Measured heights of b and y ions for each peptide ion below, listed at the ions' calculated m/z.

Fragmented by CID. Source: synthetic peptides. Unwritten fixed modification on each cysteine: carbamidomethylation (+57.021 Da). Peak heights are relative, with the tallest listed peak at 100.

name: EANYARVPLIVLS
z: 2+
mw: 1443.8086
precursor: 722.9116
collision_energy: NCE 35
msms:
  318.202: 4  # y3
  549.230: 2  # b5
  564.314: 11  # b10 2+
  565.850: 2  # y10 2+
  613.848: 100  # b11 2+
  622.872: 2  # y11 2+
  641.423: 9  # y6
  670.390: 89  # b12 2+
  705.331: 14  # b6
  740.492: 2  # y7
  804.400: 11  # b7
  896.593: 1  # y8
  967.630: 1  # y9
  1014.537: 2  # b9
  1127.621: 19  # b10
  1226.689: 9  # b11

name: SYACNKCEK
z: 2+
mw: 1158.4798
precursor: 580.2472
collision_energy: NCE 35
msms:
  251.103: 21  # b2
  276.155: 7  # y2
  322.140: 12  # b3
  419.681: 19  # y6 2+
  436.186: 24  # y3
  455.199: 100  # y7 2+
  482.170: 7  # b4
  507.194: 14  # b8 2+
  536.731: 40  # y8 2+
  564.281: 38  # y4
  596.213: 5  # b5
  678.324: 29  # y5
  724.308: 17  # b6
  838.355: 40  # y6
  884.339: 10  # b7
  909.392: 52  # y7
  1013.382: 31  # b8

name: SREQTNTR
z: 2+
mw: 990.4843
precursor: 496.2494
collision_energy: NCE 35
msms:
  175.119: 25  # y1
  244.140: 15  # b2
  276.167: 40  # y2
  373.183: 85  # b3
  390.210: 30  # y3
  409.194: 10  # b7 2+
  452.733: 45  # y7 2+
  491.257: 75  # y4
  619.316: 100  # y5
  716.332: 45  # b6
  748.358: 75  # y6
  817.380: 30  # b7

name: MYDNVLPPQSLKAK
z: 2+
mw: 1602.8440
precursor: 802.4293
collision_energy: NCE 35
msms:
  295.111: 1  # b2
  346.245: 1  # y3
  410.138: 3  # b3
  491.308: 2  # y9 2+
  524.181: 3  # b4
  546.361: 2  # y5
  597.864: 4  # y11 2+
  623.249: 14  # b5
  655.377: 4  # y12 2+
  674.420: 5  # y6
  729.376: 1  # b13 2+
  736.333: 15  # b6
  771.472: 10  # y7
  868.525: 100  # y8
  981.609: 32  # y9
  1080.678: 3  # y10
  1194.720: 2  # y11
  1386.709: 1  # b12